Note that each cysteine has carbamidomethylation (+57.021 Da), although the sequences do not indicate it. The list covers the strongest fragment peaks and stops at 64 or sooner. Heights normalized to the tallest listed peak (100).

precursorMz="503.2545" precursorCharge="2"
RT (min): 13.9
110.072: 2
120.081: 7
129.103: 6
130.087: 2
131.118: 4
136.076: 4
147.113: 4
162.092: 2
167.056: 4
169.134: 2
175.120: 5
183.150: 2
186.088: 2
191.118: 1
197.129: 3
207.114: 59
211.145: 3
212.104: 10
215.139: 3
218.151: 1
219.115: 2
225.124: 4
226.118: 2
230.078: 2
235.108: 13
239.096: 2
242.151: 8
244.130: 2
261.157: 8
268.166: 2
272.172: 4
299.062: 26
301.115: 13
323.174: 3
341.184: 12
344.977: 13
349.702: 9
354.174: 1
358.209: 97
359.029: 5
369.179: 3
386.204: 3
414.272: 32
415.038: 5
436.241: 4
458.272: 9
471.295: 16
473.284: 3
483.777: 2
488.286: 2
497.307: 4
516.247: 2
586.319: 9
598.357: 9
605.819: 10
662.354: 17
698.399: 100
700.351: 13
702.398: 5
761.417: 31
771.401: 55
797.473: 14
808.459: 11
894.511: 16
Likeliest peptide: SFANDIPNK (99%)
PTMs: none
Theoretical neutral mass: 1004.4927 Da
Error: +1.7 ppm
Intensity explained: 45%
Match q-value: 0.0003
Species: Toxoplasma gondii
Order not fixed by the main ion series: S1-F2, A3-N4
Fragment assignments: 147.113 y1 +K, 261.157 y2 +N, 358.209 y3 +P, 471.295 y4 +I, 586.319 y5 +D, 771.401 y7 +AN, 386.204 y7++, 235.108 b2 +SF, 129.103 y1-H2O, 130.087 y1-NH3, 244.130 y2-NH3, 341.184 y3-NH3, 207.114 a2, 183.150 internal IP-CO, 186.088 internal AN, 191.118 internal FA-CO, 211.145 internal IP, 212.104 internal PN, 219.115 internal FA, 230.078 internal ND, 301.115 internal AND, 120.081 imm. F

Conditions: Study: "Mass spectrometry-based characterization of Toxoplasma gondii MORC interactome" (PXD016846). The study's record names Toxoplasma gondii RH and Toxoplasma gondii PRU. Sample details: genotype: HA-Flag-tagged MORC, ku80 knockout; material: parasite cell extract, affinity purified eluate gel band; treatment: anti-FLAG pull-down of MORC. Digestion enzyme: trypsin.